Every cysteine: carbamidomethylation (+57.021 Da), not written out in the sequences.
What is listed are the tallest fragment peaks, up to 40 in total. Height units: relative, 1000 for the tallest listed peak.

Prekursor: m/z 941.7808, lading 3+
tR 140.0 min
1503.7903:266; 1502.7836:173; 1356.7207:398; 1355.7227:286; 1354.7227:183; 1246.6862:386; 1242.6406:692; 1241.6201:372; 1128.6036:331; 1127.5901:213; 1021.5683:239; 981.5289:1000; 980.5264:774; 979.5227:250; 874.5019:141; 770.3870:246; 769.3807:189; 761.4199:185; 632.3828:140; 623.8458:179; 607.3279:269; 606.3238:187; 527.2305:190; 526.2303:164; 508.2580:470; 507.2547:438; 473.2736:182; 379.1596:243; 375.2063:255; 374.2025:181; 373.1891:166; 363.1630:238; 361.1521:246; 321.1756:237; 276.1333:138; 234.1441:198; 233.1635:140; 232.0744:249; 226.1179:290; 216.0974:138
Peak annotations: 632.3828 is y_5 | 761.4199 is y_6 +E | 874.5019 is y_7 +L | 1021.5683 is y_8 +F | 1246.6862 is y_10 +PQ | 623.8458 is y_10(2+) | 232.0744 is b_2 +AC
Interpretation: ACIENGASCIDISGEPQFLELMQLK
P(correct): 90%
Modifications: only the fixed ones
Chemical formula: C120H195N31O41S3
Theoretical neutral mass: 2822.3289 Da
Matched intensity: 13%
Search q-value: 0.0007
Species: Homo sapiens
Residues the ladder does not order: A1-C2, I3-E15, P16-Q17, L21-K25

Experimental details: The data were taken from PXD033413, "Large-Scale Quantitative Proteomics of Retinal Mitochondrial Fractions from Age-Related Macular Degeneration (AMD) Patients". The analysed material came from Homo sapiens. Enzyme used for proteolysis: trypsin. Instrument: Orbitrap Fusion Lumos.